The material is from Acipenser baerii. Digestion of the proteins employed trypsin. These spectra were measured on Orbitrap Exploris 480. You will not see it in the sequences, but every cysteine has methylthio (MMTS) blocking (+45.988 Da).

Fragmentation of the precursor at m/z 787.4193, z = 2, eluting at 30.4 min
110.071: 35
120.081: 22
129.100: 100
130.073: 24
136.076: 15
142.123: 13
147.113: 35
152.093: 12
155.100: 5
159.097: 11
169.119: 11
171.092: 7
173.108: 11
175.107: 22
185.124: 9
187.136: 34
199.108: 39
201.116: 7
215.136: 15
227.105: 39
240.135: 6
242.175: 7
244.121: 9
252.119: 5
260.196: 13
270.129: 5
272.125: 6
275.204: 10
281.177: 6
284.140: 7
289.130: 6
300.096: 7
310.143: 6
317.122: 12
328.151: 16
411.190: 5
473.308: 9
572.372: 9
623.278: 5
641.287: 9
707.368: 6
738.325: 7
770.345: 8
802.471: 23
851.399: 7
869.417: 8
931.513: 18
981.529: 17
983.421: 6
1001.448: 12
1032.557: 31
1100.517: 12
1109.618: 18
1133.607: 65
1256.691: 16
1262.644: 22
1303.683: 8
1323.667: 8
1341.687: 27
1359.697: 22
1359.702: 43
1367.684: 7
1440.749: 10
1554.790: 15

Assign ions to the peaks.
y_1 = 147.113; y_2 = 260.196; y_4 = 473.308; y_5 = 572.372; y_7 = 802.471; y_8 = 931.513; y_9 = 1032.557; y_10 = 1133.607; y_11 = 1262.644; y_12 = 1359.702; b_2 = 215.136; y_12-H2O = 1341.687; internal TPE = 328.151

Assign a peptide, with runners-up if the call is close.
1) LTPETTETEVNVIK 99%